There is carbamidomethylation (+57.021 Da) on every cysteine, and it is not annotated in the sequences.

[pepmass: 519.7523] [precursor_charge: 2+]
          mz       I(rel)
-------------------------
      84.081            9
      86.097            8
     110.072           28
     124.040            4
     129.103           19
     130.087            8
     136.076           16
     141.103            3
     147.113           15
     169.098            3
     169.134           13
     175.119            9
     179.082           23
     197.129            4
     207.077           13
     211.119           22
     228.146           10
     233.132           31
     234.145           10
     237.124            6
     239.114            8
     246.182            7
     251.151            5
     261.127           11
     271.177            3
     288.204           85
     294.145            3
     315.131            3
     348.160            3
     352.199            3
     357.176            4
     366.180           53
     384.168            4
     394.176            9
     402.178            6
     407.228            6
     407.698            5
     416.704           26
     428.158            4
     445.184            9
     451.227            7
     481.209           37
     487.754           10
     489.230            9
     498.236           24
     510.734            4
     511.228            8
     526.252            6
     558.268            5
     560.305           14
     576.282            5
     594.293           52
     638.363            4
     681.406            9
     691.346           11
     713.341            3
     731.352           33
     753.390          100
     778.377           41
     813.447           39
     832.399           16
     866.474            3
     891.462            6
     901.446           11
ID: M(+15.99)LSMGQEVK (0.99)
Intensity explained: 21%
Backbone bonds with an ion: 6 of 8
Order taken from the database: G5-E7
Ions assigned: y7 (778.377) | a2 (233.132) | y1-H2O (129.103) | y1 (147.113) | y5 (560.305) | b2 (261.127) | y6 (691.346) | precursor-CH4SO 2+ (487.754) | immonium K-NH3 (84.081) | y1-NH3 (130.087) | immonium L/I (86.097) | y2 (246.182) | y8 (891.462) | b2-CH4SO (197.129) | b3 (348.160)

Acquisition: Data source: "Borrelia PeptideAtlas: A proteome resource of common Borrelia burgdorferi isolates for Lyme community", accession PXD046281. Sample organism: Borreliella burgdorferi.